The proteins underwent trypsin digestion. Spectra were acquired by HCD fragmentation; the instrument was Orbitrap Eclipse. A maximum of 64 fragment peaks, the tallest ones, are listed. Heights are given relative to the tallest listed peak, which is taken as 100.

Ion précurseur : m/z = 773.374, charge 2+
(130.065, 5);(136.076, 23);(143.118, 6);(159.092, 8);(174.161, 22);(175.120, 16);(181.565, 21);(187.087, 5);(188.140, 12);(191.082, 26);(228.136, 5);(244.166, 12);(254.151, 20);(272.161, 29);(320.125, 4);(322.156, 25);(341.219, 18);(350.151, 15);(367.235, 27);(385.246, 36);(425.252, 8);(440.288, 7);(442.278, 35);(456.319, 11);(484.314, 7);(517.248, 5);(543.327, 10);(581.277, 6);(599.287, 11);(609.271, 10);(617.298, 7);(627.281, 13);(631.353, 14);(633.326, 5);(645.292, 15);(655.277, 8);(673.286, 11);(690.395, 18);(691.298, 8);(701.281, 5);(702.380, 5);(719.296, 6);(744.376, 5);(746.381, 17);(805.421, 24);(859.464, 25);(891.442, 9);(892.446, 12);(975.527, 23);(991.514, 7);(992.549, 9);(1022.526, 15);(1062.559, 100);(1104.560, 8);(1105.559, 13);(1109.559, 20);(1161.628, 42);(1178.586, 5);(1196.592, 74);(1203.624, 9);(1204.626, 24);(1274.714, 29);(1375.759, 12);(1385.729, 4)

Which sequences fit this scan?
YWSSYLDNK[+42.0106]ATR, very strong, 99%

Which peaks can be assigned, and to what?
y10 1196.592, y7 859.464, a2 322.156, Y immonium 136.076, y9 1109.559, y6 746.381, y1 175.120, b2 350.151, y8 1022.526, y5 631.353, b10-17^2 627.281, W immonium 159.092, K(ac) immonium 143.118, y10-18 1178.586

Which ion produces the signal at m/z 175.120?
m/z 175.120 corresponds to y1, i.e. the last residue (R), charge 1+.

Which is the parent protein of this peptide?
Nonsense-mediated mRNA decay protein 2 (NMD2, P38798), residues 399 to 410.

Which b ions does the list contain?
b2.

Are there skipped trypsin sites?
No site was missed.